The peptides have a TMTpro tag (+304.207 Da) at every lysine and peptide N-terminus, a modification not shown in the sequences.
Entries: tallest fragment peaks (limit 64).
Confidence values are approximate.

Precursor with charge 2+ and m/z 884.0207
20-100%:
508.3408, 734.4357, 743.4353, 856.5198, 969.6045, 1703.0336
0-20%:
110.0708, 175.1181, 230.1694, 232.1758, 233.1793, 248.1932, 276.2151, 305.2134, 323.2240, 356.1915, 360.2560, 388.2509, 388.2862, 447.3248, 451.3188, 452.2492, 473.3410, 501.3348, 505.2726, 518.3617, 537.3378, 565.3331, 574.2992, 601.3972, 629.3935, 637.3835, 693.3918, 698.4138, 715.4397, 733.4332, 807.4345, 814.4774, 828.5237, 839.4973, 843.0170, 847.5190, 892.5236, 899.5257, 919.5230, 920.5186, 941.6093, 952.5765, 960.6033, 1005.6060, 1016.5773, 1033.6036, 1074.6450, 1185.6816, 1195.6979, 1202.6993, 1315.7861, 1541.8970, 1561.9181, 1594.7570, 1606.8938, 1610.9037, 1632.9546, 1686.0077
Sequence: M[Oxidation]LQNLLPEGK [almost certain, 99%]
Molecular formula: C66[13C]14H137N15[15N]4O22S; Mass error: +0.6 ppm; Intensity explained: 72%; Bonds covered: 9 of 9; Observed mass: 1766.027 Da; Cleavage: one end was not made by the enzyme
What each peak is:
305.2134: intact tag
356.1915: internal LQN
451.3188: y1
452.2492: b1
501.3348: b2-CH4SO
508.3408: y2
537.3378: a2
565.3331: b2
629.3935: b3-CH4SO
637.3835: y3
693.3918: b3
734.4357: y4
743.4353: b4-CH4SO
807.4345: b4
847.5190: y5
856.5198: b5-CH4SO
892.5236: a5
920.5186: b5
960.6033: y6
969.6045: b6-CH4SO
1005.6060: a6
1016.5773: b6-NH3
1033.6036: b6
1074.6450: y7
1185.6816: y8-NH3
1195.6979: b8-CH4SO
1202.6993: y8
1315.7861: y9

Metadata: Species of origin: Mus musculus. Experimental condition: strain: C57BL/6J; genotype: wild type; mixed in run: ages 6, 15, 24 and 30 months. Protein cleavage by trypsin. What were the spectra measured on? Orbitrap Fusion Lumos.